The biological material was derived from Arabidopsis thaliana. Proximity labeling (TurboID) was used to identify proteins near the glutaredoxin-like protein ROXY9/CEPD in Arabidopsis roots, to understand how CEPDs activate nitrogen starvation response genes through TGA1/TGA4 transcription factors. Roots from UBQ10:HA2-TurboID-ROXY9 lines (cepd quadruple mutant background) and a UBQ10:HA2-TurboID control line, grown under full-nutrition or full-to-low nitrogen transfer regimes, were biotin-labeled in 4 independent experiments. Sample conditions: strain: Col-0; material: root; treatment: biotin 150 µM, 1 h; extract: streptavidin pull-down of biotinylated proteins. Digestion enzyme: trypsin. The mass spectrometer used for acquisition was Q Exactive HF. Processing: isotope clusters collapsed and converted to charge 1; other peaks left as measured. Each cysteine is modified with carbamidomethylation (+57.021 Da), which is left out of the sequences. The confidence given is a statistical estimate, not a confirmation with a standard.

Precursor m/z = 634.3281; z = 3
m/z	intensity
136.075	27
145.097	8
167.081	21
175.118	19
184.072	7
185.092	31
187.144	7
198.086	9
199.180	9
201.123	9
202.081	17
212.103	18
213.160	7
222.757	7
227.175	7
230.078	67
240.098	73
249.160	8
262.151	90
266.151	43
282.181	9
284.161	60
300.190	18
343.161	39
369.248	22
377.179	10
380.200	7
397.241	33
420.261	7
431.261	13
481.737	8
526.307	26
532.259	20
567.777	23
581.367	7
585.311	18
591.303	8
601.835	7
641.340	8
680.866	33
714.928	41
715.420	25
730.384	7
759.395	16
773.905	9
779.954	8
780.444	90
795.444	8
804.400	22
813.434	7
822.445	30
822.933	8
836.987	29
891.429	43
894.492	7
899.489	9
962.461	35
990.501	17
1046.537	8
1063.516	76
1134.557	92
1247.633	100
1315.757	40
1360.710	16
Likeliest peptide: [+42.0106]-SQPSVILATASYDHTIR
Conf.: 99%
Mods: acetylation on the N-terminus; Elemental formula: C83H133N23O28; Theoretical neutral mass: 1899.9690 Da; Error: -3.5 ppm; Matched intensity: 57%; Bond coverage: 13 of 16; Residues whose order the peaks leave open: S1-Q2, H14-I16
Matched peaks: 1247.633 [y(11)], 1134.557 [y(10)], 1063.516 [y(9)], 240.098 [b(2)-H2O], 284.161 [PSV internal], 891.429 [y(7)], 266.151 [PSV-H2O internal], 962.461 [y(8)], 397.241 [PSVI internal], 680.866 [y(12) 2+], 185.092 [PS internal], 822.445 [y(15) 2+], 136.075 [immonium Y], 526.307 [y(4)], 567.777 [y(10) 2+], 804.400 [y(6)], 167.081 [PS-H2O internal], 532.259 [y(9) 2+], 175.118 [y(1)], 300.190 [SVI internal], 1360.710 [y(12)], 282.181 [SVI-H2O internal], 199.180 [IL-CO internal], 773.905 [y(14) 2+], 641.340 [y(5)], 481.737 [y(8) 2+], 227.175 [IL internal], 581.367 [PSVILA internal], 730.384 [y(13) 2+], 813.434 [y(15)-H2O 2+], 213.160 [VI internal]